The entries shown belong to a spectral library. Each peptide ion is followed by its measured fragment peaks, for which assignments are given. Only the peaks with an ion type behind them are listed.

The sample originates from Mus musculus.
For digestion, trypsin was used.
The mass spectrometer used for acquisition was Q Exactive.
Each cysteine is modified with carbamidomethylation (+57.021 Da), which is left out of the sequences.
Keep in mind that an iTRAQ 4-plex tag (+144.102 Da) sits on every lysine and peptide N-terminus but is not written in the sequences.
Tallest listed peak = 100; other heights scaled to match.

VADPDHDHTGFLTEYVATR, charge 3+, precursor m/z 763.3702
(430.241, 100) "b3"
(175.119, 94) "y1"
(110.071, 91) "H immonium"
(145.108, 66) "tag ion"
(136.076, 50) "Y immonium"
(1156.600, 36) "y10"
(1257.646, 29) "y11"
(839.426, 25) "y7"
(465.172, 22) "internal-DPDH"
(642.322, 21) "b5"
(609.337, 20) "y5"
(120.081, 19) "F immonium"
(158.092, 16) "y1-NH3"
(952.510, 16) "y8"
(244.177, 15) "b1"
(402.246, 14) "a3"
(894.405, 11) "b7"
(1099.577, 10) "y9"
(447.706, 9) "b7²⁺"
(315.215, 9) "b2"
(394.161, 9) "internal-TEY"
Probability: 99%

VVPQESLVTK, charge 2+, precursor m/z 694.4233
(1045.601, 100) "y8"
(244.177, 83) "b1"
(392.262, 74) "y2"
(145.108, 43) "tag ion"
(491.331, 36) "y3"
(343.246, 33) "b2"
(291.215, 33) "y1"
(355.161, 32) "internal-PQE"
(691.447, 32) "y5"
(226.119, 27) "internal-PQ"
(216.182, 27) "a1"
(820.490, 23) "y6"
(604.415, 16) "y4"
(442.193, 15) "internal-PQES"
(1144.669, 14) "y9"
(654.346, 12) "internal-PQESLV"
(948.549, 12) "y7"
(555.275, 11) "internal-PQESL"
(523.303, 10) "y8²⁺"
(931.521, 9) "y7-NH3"
(1027.589, 8) "y8-H2O"
(315.251, 8) "a2"
(274.187, 7) "y1-NH3"
(802.480, 6) "y6-H2O"
(198.124, 6) "internal-PQ-CO"
(568.358, 4) "b4"
(465.772, 4) "y7-H2O²⁺"
(697.399, 3) "b5"
(766.423, 3) "b6-H2O"
(374.252, 3) "y2-H2O"
(930.534, 3) "y7-H2O"
(784.435, 3) "b6"
(258.108, 3) "internal-QE"
(879.506, 3) "b7-H2O"
(454.230, 2) "internal-VPQE"
(514.792, 2) "y8-NH3²⁺"
Probability: 99%

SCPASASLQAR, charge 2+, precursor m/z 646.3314
(900.491, 100) "y9"
(175.119, 57) "y1"
(1060.520, 35) "y10"
(232.141, 34) "b1"
(145.108, 27) "tag ion"
(364.177, 25) "a2"
(732.400, 22) "y7"
(803.437, 21) "y8"
(392.172, 17) "b2"
(204.145, 15) "a1"
(158.092, 11) "y1-NH3"
(246.156, 10) "y2"
(574.330, 9) "y5"
(883.465, 9) "y9-NH3"
(560.261, 8) "b4"
(629.283, 8) "b5-H2O"
(787.352, 8) "b7-H2O"
(374.160, 7) "b2-H2O"
(805.362, 6) "b7"
(357.188, 6) "y3-NH3"
(487.299, 6) "y4"
(718.331, 6) "b6"
(414.198, 6) "internal-PASAS"
(882.480, 6) "y9-H2O"
(329.128, 6) "internal-CPA"
(256.128, 5) "internal-PAS"
(374.213, 5) "y3"
(700.320, 4) "b6-H2O"
(327.166, 4) "internal-PASA"
(229.129, 4) "y2-NH3"
(637.323, 4) "precursor-H2O²⁺"
(169.097, 4) "internal-PA"
(238.119, 4) "internal-PAS-H2O"
Probability: 99%